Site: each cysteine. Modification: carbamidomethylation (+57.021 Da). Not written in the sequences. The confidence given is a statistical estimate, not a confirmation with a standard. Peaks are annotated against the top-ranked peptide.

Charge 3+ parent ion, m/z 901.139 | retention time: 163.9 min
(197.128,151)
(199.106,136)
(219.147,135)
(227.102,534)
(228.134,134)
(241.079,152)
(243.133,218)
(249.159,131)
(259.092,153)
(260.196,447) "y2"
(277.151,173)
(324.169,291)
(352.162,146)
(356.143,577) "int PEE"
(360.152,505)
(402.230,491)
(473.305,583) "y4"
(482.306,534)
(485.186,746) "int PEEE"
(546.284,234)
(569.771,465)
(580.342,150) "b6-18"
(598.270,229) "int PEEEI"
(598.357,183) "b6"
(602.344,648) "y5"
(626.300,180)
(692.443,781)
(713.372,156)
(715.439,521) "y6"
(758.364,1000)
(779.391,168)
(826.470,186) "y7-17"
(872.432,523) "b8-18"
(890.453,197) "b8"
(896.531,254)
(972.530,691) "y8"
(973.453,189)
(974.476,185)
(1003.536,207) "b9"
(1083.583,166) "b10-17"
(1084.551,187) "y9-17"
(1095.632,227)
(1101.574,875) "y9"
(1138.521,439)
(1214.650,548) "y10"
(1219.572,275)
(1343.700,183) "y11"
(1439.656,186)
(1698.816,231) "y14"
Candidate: AIAQTIEYLPEEEIEEQLENVIK - very likely
Theoretical neutral mass: 2700.3746 Da; Bond coverage: 11 of 22; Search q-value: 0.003; Taxon: Plasmodium berghei; Neutral mass: 2700.395 Da; Specificity: one end was not made by the enzyme

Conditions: The proteins were cleaved with trypsin. Source instrument: Q Exactive Plus.